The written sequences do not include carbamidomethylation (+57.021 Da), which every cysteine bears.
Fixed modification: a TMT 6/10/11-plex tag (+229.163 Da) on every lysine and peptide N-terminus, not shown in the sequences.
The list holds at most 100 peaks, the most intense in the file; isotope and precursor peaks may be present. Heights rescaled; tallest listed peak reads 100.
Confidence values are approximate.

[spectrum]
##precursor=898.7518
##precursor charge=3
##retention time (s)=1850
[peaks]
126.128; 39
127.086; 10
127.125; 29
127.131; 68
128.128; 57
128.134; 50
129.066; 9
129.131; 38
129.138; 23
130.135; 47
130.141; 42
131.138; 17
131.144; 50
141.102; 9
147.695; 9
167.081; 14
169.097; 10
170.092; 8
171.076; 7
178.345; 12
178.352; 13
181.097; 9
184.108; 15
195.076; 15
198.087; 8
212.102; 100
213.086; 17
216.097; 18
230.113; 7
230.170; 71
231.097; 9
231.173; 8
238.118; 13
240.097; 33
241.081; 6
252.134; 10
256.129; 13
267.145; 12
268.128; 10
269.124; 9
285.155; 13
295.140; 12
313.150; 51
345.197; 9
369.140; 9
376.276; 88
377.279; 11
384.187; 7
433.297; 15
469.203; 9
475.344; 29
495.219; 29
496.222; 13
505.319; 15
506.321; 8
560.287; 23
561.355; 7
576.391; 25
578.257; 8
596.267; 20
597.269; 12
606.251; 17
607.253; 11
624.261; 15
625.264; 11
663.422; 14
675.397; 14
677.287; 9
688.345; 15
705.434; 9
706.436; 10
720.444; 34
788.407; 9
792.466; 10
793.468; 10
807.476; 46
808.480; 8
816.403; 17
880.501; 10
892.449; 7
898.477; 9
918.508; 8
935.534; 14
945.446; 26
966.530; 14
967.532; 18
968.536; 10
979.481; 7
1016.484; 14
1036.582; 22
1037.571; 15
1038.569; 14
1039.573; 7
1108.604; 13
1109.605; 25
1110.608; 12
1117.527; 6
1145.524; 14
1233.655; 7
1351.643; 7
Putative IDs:
#1 DSQQQEAETPPTSSSGCGGGAGK, high, 90%
PTMs: only the fixed ones | Molecular formula: C102[13C]8H178N30[15N]2O44S | Theoretical neutral mass: 2693.2604 Da | Cleavages seen: 14 of 22 | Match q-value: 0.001 | Protein: Regulator of nonsense transcripts 3A (UPF3A, Q9H1J1) | Organism: Homo sapiens | Observed mass: 2693.234 Da | Residues whose order the peaks leave open: S2-Q3, T9-P10, P11-S14, G16-C17, G20-A21
Marked peaks: 126.128 tag reporter; 127.125 tag reporter; 127.131 tag reporter; 128.128 tag reporter; 128.134 tag reporter; 129.131 tag reporter; 129.138 tag reporter; 130.135 tag reporter; 130.141 tag reporter; 131.138 tag reporter; 131.144 tag reporter; 230.170 whole tag; 231.173 whole tag M+1; 345.197 b1; 376.276 y1; 377.279 y1 M+1; 433.297 y2; 560.287 b3; 561.355 y4; 675.397 y6; 688.345 b4; 788.407 a5; 816.403 b5; 892.449 y8; 945.446 b6; 979.481 y9; 1016.484 b7; 1117.527 a8; 1145.524 b8; 1351.643 y13

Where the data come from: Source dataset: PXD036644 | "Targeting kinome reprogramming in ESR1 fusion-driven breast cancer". Species in the dataset: Homo sapiens and Mus musculus. Experimental condition: material: patient-derived xenograft tumor; clinical group: ER-positive breast cancer; fraction: 05. Protease used: trypsin. Instrument: LTQ Orbitrap; fragmentation: HCD.